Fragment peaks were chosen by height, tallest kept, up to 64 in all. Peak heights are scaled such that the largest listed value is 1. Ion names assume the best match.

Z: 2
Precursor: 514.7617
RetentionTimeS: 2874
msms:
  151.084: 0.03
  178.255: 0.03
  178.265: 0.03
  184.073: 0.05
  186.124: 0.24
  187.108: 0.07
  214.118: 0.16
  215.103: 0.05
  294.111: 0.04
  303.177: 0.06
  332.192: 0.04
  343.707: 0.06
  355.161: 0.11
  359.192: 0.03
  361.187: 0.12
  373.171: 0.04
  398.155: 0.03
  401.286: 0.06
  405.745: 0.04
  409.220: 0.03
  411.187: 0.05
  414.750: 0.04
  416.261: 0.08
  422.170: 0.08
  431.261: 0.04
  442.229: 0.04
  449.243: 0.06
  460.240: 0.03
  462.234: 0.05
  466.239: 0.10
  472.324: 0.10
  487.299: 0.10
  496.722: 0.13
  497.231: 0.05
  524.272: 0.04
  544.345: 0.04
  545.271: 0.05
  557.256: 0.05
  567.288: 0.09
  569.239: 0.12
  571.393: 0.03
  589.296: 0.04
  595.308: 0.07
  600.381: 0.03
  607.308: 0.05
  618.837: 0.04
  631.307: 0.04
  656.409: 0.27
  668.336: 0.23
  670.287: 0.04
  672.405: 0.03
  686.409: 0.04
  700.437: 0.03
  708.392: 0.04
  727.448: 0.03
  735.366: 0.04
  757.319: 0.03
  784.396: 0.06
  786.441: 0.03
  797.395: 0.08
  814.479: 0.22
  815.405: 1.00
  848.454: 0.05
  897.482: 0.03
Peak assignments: 815.405 y7, 186.124 a2, 668.336 y6, 214.118 b2, 361.187 b3, 466.239 y4, 567.288 y5, 797.395 y7-H2O, 462.234 b4, 545.271 b5-H2O, 409.220 y3
First choice: NVFTTGFSR
Estimated confidence: near certain, 99%
PTMs: none
Chemical formula: C46H69N13O14
Calculated mass: 1027.5087 Da
From protein: Coronin-1C (CORO1C, Q9ULV4)
Residues: 231-239
Taxon: Homo sapiens
Observed mass: 1027.509 Da
Stretches of unproven order: N1-V2, F7-R9
Another precursor seems to contribute: DVSAPSAILR (2+, m/z 514.79): 215.103 b2, 373.171 b4, 401.286 y3, 472.324 y4, 557.256 b6, 656.409 y6, 727.448 y7, 814.479 y8

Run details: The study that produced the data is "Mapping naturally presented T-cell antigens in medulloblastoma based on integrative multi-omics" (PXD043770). Source species: Homo sapiens. The sample: material: brain tumor tissue; clinical group: medulloblastoma; extract: HLA class I immunoprecipitation (W6/32). The experiment did not involve protease digestion of the sample. Precursors were fragmented using CID; instrument: Orbitrap Fusion Lumos.